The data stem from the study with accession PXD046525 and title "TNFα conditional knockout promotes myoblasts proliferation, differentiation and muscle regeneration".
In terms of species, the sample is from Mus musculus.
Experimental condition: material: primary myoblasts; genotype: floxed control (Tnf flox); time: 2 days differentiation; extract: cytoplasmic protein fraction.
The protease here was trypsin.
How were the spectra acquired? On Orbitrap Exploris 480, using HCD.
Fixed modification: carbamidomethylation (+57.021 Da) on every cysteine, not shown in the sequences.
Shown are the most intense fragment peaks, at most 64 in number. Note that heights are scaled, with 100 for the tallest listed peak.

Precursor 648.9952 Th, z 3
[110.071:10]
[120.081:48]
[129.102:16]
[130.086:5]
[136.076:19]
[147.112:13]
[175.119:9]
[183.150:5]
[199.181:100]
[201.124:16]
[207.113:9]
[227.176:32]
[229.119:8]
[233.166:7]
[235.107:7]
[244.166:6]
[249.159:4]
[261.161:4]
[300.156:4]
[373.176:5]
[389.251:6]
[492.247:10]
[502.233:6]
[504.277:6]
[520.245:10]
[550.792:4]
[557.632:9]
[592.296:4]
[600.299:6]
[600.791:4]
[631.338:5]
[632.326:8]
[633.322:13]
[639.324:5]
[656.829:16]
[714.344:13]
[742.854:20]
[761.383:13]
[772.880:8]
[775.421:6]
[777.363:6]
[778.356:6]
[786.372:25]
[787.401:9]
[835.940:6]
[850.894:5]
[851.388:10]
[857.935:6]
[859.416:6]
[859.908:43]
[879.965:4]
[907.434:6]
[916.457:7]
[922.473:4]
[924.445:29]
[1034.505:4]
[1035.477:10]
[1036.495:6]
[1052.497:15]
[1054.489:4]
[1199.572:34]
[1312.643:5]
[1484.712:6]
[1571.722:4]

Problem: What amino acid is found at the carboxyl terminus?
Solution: Residue: lysine (K).

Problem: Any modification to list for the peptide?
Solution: Yes, list deamidation on N6.

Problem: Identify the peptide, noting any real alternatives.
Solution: IIFSGN(+0.98)LFQYQEDNKK
Confidence in the match: 99%
Could also be: none

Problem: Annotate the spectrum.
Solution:
y1 147.112
y3 389.251
y4 504.277
y6 761.383
y7 924.445
y8 1052.497
y9 1199.572
y9^2+ 600.299
y10^2+ 656.829
y11^2+ 714.344
y12 1484.712
y12^2+ 742.854
y13 1571.722
y13^2+ 786.372
y14^2+ 859.908
y15^2+ 916.457
b2 227.176
b6 633.322
b11 1312.643
y1-H2O 129.102
y1-NH3 130.086
y8-H2O 1034.505
y8-NH3 1035.477
y13-H2O^2+ 777.363
y14-H2O^2+ 850.894
y14-NH3^2+ 851.388
y15-H2O^2+ 907.434
a2 199.181
N(+0.98)L-CO internal 201.124
FS-CO internal 207.113
N(+0.98)L internal 229.119
IF-CO internal 233.166
FS internal 235.107
IF internal 261.161
F immonium 120.081
Y immonium 136.076

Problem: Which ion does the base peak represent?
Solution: m/z 199.181: a2, the first 2 residues (II), charge 1+, minus CO.